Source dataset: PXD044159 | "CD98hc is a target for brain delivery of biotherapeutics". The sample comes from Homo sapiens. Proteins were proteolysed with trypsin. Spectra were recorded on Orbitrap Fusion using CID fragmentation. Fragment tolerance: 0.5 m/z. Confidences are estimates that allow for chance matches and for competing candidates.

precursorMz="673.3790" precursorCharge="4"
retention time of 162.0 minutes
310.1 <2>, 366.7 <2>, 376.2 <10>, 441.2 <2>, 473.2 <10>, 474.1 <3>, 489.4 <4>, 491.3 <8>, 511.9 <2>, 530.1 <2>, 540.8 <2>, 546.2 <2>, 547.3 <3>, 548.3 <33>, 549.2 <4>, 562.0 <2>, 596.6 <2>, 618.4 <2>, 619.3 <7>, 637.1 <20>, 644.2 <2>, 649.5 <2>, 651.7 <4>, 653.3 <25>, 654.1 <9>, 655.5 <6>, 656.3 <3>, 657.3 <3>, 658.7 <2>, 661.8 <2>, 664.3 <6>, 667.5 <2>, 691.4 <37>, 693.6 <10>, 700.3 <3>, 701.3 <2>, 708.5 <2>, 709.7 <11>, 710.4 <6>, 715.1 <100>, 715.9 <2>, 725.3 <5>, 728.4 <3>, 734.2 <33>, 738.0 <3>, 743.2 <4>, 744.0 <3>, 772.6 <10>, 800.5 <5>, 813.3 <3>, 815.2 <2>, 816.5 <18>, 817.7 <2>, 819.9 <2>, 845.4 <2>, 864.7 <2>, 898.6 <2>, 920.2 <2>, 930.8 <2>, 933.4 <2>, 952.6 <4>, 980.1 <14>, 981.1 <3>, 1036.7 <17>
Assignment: [TMT6plex]-INTQEYLDVLGRPMVLAGDK[TMT6plex]
Confidence in the match: confident, 99%
Molecular formula: C114[13C]8H202N28[15N]2O35S
Monoisotopic mass: 2689.4879 Da
Precursor mass error: -0.4 ppm
Matched intensity: 39%
Organism: Homo sapiens
Observed mass: 2689.487 Da
Peak annotations:
310.1 <2> [?], 366.7 <2> [y5^2+], 376.2 <10> [y1], 441.2 <2> [?], 473.2 <10> [y2-18], 474.1 <3> [y2-18 M+1], 489.4 <4> [?], 491.3 <8> [y2], 511.9 <2> [?], 530.1 <2> [?], 540.8 <2> [?], 546.2 <2> [?], 547.3 <3> [?], 548.3 <33> [y3], 549.2 <4> [y3 M+1], 562.0 <2> [?], 596.6 <2> [?], 618.4 <2> [?], 619.3 <7> [y4], 637.1 <20> [y10^2+], 644.2 <2> [?], 649.5 <2> [?], 651.7 <4> [?], 653.3 <25> [b9^2+], 654.1 <9> [?], 655.5 <6> [?], 656.3 <3> [?], 657.3 <3> [?], 658.7 <2> [?], 661.8 <2> [?], 664.3 <6> [?], 667.5 <2> [?], 691.4 <37> [?], 693.6 <10> [y11^2+], 700.3 <3> [?], 701.3 <2> [?], 708.5 <2> [?], 709.7 <11> [b10^2+], 710.4 <6> [?], 715.1 <100> [?], 715.9 <2> [?], 725.3 <5> [?], 728.4 <3> [?], 734.2 <33> [?], 738.0 <3> [?], 743.2 <4> [?], 744.0 <3> [?], 772.6 <10> [?], 800.5 <5> [y13^2+], 813.3 <3> [?], 815.2 <2> [?], 816.5 <18> [b12^2+], 817.7 <2> [?], 819.9 <2> [?], 845.4 <2> [?], 864.7 <2> [?], 898.6 <2> [?], 920.2 <2> [?], 930.8 <2> [?], 933.4 <2> [?], 952.6 <4> [?], 980.1 <14> [b15^2+], 981.1 <3> [?], 1036.7 <17> [b16^2+]